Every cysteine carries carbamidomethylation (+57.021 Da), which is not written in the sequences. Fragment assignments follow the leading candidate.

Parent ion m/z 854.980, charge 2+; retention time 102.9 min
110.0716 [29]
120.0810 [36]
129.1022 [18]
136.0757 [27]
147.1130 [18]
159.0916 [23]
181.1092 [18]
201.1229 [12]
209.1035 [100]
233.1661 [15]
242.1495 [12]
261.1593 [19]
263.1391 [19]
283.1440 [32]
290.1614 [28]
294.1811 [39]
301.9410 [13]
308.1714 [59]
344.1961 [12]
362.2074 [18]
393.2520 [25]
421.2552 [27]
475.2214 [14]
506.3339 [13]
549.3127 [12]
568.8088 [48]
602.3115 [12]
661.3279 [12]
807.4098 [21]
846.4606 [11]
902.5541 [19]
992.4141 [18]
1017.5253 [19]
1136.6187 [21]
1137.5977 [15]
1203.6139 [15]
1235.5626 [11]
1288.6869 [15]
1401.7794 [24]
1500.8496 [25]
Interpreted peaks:
y1 147.1130
y2 294.1811
y3 393.2520
y4 506.3339
y7 902.5541
y10 1288.6869
y11 1401.7794
y12 1500.8496
b2 209.1035
b3 308.1714
b4 421.2552
b5 549.3127
b9 1017.5253
b10 1203.6139
b10^2 602.3115
y1-18 129.1022
b3-18 290.1614
b6-17 661.3279
a2 181.1092
parent-17^2 846.4606
int IQ 242.1495
imm H 110.0716
imm F 120.0810
imm W 159.0916
Plausible peptides:
1. HAVIQEEPLWIVFK (probable)
Modifications: none
Theoretical neutral mass: 1707.9348 Da
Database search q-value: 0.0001
Measured neutral mass: 1707.945 Da
Order taken from the database: H1-A2, P8-L9

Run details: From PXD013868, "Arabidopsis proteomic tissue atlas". Taxon: Arabidopsis thaliana. Conditions of this sample: strain: Columbia-0; genotype: wild type. Digestion of the proteins employed trypsin. Setup: Q Exactive HF, HCD.